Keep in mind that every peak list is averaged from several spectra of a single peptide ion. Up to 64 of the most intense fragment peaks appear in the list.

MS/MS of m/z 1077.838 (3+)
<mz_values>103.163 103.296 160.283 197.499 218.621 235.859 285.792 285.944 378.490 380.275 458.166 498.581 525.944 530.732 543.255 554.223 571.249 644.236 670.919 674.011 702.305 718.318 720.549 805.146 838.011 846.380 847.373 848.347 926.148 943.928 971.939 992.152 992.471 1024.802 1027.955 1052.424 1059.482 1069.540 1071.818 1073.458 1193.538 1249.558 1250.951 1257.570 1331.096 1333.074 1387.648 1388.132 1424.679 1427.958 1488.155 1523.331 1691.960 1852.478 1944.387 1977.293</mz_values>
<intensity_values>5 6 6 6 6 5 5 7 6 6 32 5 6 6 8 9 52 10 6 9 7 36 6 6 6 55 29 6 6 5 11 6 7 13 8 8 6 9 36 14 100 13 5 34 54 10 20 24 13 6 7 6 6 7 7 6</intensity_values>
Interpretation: Q[Gln->pyro-Glu]EAC[Carbamidomethyl]VFKEEIYC[Carbamidomethyl]IC[Carbamidomethyl]DIPVM[Oxidation]KVYNPAR
Conf.: low
Fragment assignments:
846.380: b7
847.373: b7 iso1
1071.818: precursor-H2O 3+
1193.538: y19 2+
1257.570: y20 2+
1331.096: y21 2+
1388.132: b22 2+

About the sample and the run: The sample analysed here came from Mus musculus. For these spectra the fragmentation method was HCD.